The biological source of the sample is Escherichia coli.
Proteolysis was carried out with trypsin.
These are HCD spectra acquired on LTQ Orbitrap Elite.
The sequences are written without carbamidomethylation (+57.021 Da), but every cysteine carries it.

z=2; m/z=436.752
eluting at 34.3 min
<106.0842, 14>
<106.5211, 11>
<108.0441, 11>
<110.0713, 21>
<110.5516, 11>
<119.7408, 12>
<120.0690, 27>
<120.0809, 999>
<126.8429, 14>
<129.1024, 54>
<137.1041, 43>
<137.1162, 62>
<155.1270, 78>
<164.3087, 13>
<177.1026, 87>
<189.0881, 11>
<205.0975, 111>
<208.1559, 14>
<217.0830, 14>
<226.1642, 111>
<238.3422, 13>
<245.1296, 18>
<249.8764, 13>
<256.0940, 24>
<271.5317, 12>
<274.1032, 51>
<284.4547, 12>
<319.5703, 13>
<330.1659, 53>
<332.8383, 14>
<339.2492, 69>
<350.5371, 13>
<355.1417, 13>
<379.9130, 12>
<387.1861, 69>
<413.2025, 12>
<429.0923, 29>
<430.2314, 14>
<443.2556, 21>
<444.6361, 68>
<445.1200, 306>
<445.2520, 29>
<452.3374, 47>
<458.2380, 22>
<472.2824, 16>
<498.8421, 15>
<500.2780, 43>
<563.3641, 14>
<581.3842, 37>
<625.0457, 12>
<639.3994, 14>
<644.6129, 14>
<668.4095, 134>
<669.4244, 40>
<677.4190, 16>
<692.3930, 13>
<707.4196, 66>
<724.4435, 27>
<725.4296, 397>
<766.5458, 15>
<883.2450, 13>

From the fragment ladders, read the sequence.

Precursor m/z 436.752 at 2+ works out to 871.489 Da neutral mass.

y ions: C-terminus first, starting mass water plus a proton (19.018):
y1 155.1270: +136.1092 = K(+8.01)
y2 226.1642: +71.0372 = A
y3 339.2492: +113.0850 = L/I
y4 452.3374: +113.0882 = L/I
y6 668.4095: +216.0721 = possibly D + T, or E + S (order not shown)
y7 725.4296: +57.0201 = G
From the last y ion to the intact peptide (MH+): 147.07 = F

Reading, N- to C-terminus: FG[216.0721 Da]LLAK[+8.0142] (unresolved stretches are given as masses). Leu and Ile weigh the same, so both are written L.

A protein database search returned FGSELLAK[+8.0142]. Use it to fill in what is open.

The gap of 216.0721 is SE, calculated 216.075.
Whole peptide: calculated 871.489 Da, measured 871.489.

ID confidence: 0.99
Labelled peaks:
Imm-F 120.0809
y7 725.4296
y6 668.4095
y2 226.1642
b2 205.0975
a2 177.1026
y1 155.1270
int GSEL 387.1861
y3 339.2492
y7-H2O 707.4196
y1-H2O 137.1162
int SEL 330.1659
int GSE 274.1032
y4 452.3374
int GSE-H2O 256.0940
y2-H2O 208.1559
int SE 217.0830
y5-H2O 563.3641
int SE-CO 189.0881